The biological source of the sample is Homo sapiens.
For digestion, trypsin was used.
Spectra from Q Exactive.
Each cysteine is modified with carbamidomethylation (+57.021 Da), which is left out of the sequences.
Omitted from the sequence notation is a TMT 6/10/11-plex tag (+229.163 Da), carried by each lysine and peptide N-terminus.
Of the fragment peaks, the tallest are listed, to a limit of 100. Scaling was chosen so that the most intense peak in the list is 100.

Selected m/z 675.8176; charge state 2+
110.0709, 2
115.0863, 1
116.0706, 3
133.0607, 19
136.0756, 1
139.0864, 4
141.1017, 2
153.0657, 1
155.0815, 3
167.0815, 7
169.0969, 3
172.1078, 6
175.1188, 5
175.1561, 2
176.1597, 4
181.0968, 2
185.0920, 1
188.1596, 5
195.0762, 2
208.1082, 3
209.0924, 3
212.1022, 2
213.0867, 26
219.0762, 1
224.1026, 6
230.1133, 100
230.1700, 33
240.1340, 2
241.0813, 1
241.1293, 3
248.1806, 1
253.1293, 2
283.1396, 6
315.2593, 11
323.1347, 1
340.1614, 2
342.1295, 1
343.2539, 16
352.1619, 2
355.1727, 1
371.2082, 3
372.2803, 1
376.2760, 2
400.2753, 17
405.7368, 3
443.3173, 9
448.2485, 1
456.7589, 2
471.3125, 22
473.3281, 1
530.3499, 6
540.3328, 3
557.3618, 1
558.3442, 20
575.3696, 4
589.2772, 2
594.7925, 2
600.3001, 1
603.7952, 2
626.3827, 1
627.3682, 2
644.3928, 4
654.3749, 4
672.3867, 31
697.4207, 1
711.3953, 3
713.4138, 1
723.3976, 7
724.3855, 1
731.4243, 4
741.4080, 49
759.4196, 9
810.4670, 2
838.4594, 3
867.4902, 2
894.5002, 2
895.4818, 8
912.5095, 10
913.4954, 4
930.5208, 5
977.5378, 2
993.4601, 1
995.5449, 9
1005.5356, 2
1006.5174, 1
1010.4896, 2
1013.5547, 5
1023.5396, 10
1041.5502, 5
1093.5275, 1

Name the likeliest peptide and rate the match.
LGASNS[+79.9663]PGQPN (confidence 99%)

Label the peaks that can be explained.
133.06: y1 | 230.11: y2 | 343.25: b1 | 400.28: b2 | 471.31: b3 | 558.34: b4 | 672.39: b5 | 993.46: b8 | 212.10: y2-H2O | 213.09: y2-NH3 | 340.16: y3-H2O | 540.33: b4-H2O | 654.37: b5-H2O | 741.41: b6-H3PO4 | 838.46: b7-H3PO4 | 895.48: b8-H3PO4 | 1023.54: b9-H3PO4 | 315.26: a1 | 372.28: a2 | 443.32: a3 | 530.35: a4 | 644.39: a5 | 155.08: internal-PG | 283.14: internal-PGQ | 230.17: cleaved tag